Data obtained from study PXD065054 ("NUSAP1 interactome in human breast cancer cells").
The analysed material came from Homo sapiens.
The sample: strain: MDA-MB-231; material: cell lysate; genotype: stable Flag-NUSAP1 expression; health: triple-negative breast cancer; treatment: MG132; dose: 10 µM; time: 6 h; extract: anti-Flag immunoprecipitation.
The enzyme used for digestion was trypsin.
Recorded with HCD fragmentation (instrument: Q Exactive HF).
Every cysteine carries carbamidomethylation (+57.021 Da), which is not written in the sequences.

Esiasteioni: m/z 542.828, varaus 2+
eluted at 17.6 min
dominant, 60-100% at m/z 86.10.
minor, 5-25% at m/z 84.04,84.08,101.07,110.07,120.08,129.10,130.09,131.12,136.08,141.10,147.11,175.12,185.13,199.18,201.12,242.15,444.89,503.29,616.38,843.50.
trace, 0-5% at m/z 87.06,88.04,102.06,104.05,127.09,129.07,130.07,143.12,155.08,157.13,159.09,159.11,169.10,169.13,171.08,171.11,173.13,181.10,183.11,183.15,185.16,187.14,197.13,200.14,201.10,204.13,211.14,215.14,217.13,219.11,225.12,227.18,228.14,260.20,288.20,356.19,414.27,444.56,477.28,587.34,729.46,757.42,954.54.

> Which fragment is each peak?
immonium Q-NH3 84.04; immonium L/I 86.10; immonium N 87.06; immonium Q 101.07; LS-CO internal 173.13; y1 175.12; LS-H2O internal 183.11; IL-CO internal 199.18; NI-CO internal 200.14; LS internal 201.12; b2-NH3 225.12; IL internal 227.18; NI internal 228.14; b2 242.15; y2 288.20; b3 356.19; y8-H2O(2+) 477.28; y4 503.29; y5 616.38; y6 729.46; y7 843.50; y8-NH3 954.54

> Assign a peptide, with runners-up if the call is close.
  LQNILSQLR (prob. 99%)

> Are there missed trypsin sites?
There are none.

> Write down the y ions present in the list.
y1, y2, y4, y5, y6 and y7.